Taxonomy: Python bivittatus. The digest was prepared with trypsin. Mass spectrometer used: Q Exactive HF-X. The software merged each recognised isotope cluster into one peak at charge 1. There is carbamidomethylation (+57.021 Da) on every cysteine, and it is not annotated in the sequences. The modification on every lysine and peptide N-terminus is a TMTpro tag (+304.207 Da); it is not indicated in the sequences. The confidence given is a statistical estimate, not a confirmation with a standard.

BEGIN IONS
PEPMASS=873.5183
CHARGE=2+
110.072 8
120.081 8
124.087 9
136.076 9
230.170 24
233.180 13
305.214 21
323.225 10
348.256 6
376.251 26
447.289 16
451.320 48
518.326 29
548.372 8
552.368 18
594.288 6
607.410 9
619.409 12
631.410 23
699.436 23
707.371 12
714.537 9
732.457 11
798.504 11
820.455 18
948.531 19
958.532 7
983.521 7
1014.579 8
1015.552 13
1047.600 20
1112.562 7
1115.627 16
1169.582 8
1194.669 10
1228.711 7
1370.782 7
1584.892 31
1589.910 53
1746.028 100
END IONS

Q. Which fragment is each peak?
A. p = 1746.028, y1 = 451.320, b3 = 518.326, b1 = 376.251, b4 = 631.410, y3 = 699.436, whole tag = 305.214, b8 = 1047.600, b7 = 948.531, y2 = 552.368, y7 = 1115.627, b2 = 447.289, b5 = 732.457, y4 = 798.504, b9 = 1194.669, y6 = 1014.579, imm. F = 120.081, y8 = 1228.711, y10 = 1370.782, a1 = 348.256

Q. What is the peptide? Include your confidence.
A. AAAITSEVFTK
Reliability: very strong, 99%

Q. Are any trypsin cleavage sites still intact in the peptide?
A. None present.